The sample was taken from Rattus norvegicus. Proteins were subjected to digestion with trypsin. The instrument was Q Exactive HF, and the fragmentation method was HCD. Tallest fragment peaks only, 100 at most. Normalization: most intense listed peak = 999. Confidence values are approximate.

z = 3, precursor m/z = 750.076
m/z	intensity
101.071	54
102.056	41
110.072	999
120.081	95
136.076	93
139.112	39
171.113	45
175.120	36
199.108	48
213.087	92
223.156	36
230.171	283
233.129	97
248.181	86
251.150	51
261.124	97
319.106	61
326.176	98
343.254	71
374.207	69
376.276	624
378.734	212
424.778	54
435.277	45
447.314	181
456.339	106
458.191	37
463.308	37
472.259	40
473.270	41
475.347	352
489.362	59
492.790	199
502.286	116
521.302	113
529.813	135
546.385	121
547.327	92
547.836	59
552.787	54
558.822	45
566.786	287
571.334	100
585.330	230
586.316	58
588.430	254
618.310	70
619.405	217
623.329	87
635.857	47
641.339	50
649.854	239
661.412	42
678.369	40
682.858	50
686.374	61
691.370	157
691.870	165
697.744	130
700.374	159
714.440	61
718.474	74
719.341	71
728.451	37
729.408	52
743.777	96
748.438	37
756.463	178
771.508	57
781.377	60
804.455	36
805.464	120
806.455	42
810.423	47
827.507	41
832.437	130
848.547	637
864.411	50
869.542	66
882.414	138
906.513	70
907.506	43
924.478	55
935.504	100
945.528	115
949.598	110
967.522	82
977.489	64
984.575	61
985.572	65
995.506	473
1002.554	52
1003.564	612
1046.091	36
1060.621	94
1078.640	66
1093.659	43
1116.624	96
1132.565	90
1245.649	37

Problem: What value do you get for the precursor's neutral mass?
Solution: 2247.206 Da, which is the difference m/z − 1.00728 multiplied by 3.

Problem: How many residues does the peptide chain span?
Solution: Residue count: 16.

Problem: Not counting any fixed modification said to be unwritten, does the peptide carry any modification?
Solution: Yes. Mods: a TMT 6/10/11-plex tag on the N-terminus and a TMT 6/10/11-plex tag on K16.

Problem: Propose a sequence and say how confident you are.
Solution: [TMT6plex]-WSDYTLHLPTGSDVAK[TMT6plex] (99%)

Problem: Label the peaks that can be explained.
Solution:
- 110.072: imm H
- 136.076: imm Y
- 230.171: tag ion
- 376.276: y1
- 447.314: y2
- 458.191: internal PTGSD
- 502.286: y8++
- 546.385: y3
- 558.822: y9++
- 566.786: b7++
- 618.310: b3
- 623.329: b8++
- 661.412: y4
- 748.438: y5
- 781.377: b4
- 805.464: y6
- 864.411: b5-H2O
- 882.414: b5
- 906.513: y7
- 977.489: b6-H2O
- 995.506: b6
- 1003.564: y8
- 1132.565: b7
- 1245.649: b8

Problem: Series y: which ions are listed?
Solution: y1, y2, y3, y4, y5, y6, y7, y8 and y9.

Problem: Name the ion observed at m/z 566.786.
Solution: mz=566.786; ion=b7++; description=the first 7 residues (WSDYTLH), charge 2+